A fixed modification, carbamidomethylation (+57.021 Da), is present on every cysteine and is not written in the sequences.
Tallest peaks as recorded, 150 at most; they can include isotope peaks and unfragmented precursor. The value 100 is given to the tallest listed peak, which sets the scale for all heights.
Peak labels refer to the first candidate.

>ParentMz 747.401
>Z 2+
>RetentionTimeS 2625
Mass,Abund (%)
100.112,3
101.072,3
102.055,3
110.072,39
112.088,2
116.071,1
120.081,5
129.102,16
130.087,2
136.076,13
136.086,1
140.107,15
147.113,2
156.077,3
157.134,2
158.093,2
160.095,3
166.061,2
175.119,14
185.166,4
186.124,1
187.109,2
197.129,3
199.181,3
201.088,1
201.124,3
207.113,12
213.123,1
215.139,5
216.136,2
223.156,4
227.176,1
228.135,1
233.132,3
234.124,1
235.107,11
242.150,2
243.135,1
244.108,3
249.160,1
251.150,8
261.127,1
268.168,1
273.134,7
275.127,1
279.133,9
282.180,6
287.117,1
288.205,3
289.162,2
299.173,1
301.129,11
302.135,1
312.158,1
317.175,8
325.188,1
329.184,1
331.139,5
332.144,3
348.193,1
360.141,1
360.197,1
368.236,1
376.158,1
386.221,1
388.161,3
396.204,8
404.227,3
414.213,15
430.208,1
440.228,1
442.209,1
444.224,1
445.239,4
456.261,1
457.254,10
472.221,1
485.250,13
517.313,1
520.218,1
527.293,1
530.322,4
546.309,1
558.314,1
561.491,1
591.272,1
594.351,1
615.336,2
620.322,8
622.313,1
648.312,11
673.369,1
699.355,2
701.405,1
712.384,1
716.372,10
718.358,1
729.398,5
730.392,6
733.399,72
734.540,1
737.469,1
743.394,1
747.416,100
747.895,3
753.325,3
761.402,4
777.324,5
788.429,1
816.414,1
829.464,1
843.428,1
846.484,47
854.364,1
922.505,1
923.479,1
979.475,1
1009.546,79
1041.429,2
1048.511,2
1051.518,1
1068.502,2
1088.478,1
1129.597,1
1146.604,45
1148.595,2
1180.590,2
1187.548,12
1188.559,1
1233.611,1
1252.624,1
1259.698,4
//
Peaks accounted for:
- 110.072: imm H
- 112.088: imm R-NH3
- 136.076: imm Y
- 158.093: y1-NH3
- 175.119: y1
- 207.113: a2
- 223.156: int. LH-CO
- 235.107: b2
- 251.150: int. LH
- 273.134: int. HY-CO
- 282.180: int. PK[+56.0262]
- 289.162: y2
- 301.129: int. HY
- 302.135: int. HY iso1
- 348.193: b3
- 414.213: int. YLH
- 457.254: a4
- 485.250: b4
- 620.322: a5
- 648.312: b5
- 716.372: y5-NH3
- 733.399: y5
- 743.394: b6-H2O
- 761.402: b6
- 829.464: y6-NH3
- 846.484: y6
- 1009.546: y7
- 1146.604: y8
- 1259.698: y9
Peptide call: AYLHYIPK[+56.0262]YNR
Est. probability: 90%
Modified residues: propionylation on K8
Share of listed intensity explained: 57%
Protein: Small ribosomal subunit protein uS17A (RPS11A, P0CX47)
Order taken from the database: A1-Y2, P7-Y9

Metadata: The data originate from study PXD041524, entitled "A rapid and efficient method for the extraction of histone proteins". Species of origin: Saccharomyces cerevisiae. Cleaved with trypsin. Acquisition instrument: Q Exactive HF.